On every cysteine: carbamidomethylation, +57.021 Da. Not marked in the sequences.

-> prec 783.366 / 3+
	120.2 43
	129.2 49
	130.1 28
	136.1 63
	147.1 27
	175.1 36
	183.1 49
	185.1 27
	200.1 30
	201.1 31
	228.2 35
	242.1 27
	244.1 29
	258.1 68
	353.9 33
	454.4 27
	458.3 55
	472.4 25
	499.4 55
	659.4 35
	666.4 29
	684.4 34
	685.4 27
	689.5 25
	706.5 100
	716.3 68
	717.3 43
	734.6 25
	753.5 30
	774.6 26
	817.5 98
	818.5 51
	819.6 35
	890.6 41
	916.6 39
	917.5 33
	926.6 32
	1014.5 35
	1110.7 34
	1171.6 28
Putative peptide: PNLEDDVSSGISAM[Oxidation]VTGGGSPVDK 0.90
Molecular formula: C96H158N26O40S
Theoretical neutral mass: 2347.0849 Da
Intensity explained: 38%
Bond coverage: 10 of 23
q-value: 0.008
Protein match: SCP domain-containing protein (A0A913XF26)
Position in protein: 4-27
Neutral mass: 2347.076 Da
Termini: one end was not made by the enzyme
Fragment ions:
mz,ion
129.2,y1-H2O
147.1,y1
454.4,b4
458.3,y4
659.4,y7
666.4,b6-H2O
684.4,b6
716.3,y8
774.6,y17-H2O^2+
817.5,y9
818.5,y9 iso1
890.6,y19^2+
916.6,y10
1014.5,b10

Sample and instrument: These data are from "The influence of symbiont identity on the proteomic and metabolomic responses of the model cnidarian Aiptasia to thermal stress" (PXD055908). Taxonomy: Exaiptasia diaphana. The sample: material: host tissue fraction (symbionts removed). Cleaved with trypsin. Instrument = Orbitrap Fusion Lumos; fragmentation = HCD. MS2 resolution: low (0.5 m/z tolerance).